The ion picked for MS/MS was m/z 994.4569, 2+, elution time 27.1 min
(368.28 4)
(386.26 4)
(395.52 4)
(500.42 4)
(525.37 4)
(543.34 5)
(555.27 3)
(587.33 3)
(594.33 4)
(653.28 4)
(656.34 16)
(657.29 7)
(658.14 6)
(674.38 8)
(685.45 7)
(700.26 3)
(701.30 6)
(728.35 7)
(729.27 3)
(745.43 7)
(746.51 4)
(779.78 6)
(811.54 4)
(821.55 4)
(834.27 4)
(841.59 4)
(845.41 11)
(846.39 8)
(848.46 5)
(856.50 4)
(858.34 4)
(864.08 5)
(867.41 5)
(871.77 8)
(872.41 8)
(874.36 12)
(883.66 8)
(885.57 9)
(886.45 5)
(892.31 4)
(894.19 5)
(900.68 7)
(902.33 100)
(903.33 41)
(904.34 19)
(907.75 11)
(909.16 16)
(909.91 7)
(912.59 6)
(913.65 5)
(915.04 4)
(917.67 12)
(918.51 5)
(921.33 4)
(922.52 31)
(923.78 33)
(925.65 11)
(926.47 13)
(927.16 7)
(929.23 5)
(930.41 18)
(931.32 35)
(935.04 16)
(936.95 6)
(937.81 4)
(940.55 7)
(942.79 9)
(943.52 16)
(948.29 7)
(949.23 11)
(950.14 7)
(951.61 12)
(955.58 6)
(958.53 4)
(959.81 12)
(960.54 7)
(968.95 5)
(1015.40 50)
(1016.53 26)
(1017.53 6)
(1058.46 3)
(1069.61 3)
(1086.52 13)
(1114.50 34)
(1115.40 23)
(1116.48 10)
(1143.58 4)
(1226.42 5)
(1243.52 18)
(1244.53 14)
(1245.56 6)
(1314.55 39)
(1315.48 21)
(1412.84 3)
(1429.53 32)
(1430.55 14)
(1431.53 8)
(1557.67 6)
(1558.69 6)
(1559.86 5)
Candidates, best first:
* SSAGQKDAEVIGC(+57.02)C(+57.02)HNVR - secure, 99%
Mods: carbamidomethylation on C13 and carbamidomethylation on C14
Formula: C78H130N28O29S2
Precursor error: -0.4 ppm
Bonds covered: 9 of 17
From protein: Uncharacterized protein (TCDM_06825, V5BFQ6)
Taxon: Trypanosoma cruzi
Observed mass: 1986.899 Da
Fragment assignments: y4 525.37, y6 +C(+57.02)C(+57.02) 845.41, y7 +G 902.33, y8 +I 1015.40, y9 +V 1114.50, y10 +E 1243.52, y11 +A 1314.55, y12 +D 1429.53, y13 +K 1557.67, b7 674.38, b8 +A 745.43, b9 +E 874.36, b11 +VI 1086.52, b12 +G 1143.58, b7-H2O 656.34, b8-NH3 728.35, b8-NH3 M+1 729.27, b8 M+1 746.51, y7 M+1 903.33, y8 M+1 1016.53, y9 M+1 1115.40, y10 M+1 1244.53, y11 M+1 1315.48, y12 M+1 1430.55, y13 M+1 1558.69

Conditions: The specimen is from Trypanosoma cruzi Dm28c. Conditions of this sample: strain: Dm28c; treatment: pull-down bait TcSub2. Cleavage enzyme: trypsin. The measurements were made on LTQ Orbitrap XL ETD. The fragment scans are low resolution (about ±0.5 m/z).